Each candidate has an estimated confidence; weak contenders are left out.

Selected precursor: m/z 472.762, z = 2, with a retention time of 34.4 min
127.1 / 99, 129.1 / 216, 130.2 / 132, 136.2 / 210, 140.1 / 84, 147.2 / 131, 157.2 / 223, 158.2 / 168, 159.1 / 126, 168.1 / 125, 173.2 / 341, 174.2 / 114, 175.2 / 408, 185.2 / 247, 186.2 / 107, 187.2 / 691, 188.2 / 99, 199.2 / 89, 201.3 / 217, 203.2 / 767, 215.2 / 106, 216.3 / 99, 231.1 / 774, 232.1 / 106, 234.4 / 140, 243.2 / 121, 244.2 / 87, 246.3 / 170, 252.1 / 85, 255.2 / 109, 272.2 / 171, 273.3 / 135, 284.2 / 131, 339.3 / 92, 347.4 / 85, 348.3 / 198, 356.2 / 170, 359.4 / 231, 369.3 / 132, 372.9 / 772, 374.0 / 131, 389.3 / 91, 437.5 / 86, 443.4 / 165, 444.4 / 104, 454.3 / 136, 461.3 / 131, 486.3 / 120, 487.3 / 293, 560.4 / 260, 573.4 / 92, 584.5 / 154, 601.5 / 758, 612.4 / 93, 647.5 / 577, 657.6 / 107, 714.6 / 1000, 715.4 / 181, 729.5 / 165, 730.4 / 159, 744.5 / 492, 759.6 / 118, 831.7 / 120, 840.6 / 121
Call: TEINQLAR (99%)
Chemical formula: C39H69N13O14
Calculated monoisotopic mass: 943.5087 Da
Share of listed intensity explained: 34%
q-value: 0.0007
Ion assignments: y1 175.2; y2 246.3; y3 359.4; y4 487.3; y5 601.5; y6 714.6; b2 231.1; y1-H2O 157.2; a2 203.2; y6 iso1 715.4

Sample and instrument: The peptides result from digestion with trypsin. Method used for fragmentation: HCD. Fragment m/z values are accurate only to about 0.5.